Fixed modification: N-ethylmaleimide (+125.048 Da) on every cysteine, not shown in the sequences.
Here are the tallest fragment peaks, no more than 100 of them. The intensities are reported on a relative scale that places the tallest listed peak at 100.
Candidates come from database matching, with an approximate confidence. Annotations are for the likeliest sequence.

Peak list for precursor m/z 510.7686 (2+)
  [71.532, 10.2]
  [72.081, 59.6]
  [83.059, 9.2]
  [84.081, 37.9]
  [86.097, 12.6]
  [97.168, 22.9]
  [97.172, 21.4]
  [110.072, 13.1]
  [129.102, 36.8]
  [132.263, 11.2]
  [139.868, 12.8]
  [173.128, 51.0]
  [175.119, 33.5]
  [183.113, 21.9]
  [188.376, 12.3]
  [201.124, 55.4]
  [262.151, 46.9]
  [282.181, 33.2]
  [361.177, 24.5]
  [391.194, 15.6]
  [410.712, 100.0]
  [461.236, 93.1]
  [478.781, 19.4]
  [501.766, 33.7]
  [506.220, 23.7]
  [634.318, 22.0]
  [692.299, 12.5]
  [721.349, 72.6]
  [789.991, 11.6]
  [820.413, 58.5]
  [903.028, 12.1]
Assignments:
y7++	410.71
y8++	461.24
y6	721.35
Imm-V	72.08
y7	820.41
b2	201.12
a2	173.13
y2	262.15
Imm-K-NH3	84.08
precursor-H2O++	501.77
y1	175.12
b3-H2O	282.18
y6++	361.18
y4	506.22
y5	634.32
b2-H2O	183.11
y3	391.19
ID: VTVSKDESR
Match probability: 0.99
Modifications: none
Formula: C41H73N13O17
Error: -2.0 ppm
Share of listed intensity explained: 78%
Cleavages seen: 8 of 8
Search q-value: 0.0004
Taxon: Drosophila melanogaster
Neutral mass: 1019.523 Da

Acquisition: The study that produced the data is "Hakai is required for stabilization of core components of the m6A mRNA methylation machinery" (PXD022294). Species: Drosophila melanogaster. Sample conditions: strain: S2R+; material: cells; genotype: control knockdown (lacZ dsRNA). Cleavage enzyme: trypsin. The measurements used Q Exactive Plus as the mass spectrometer and HCD for fragmentation.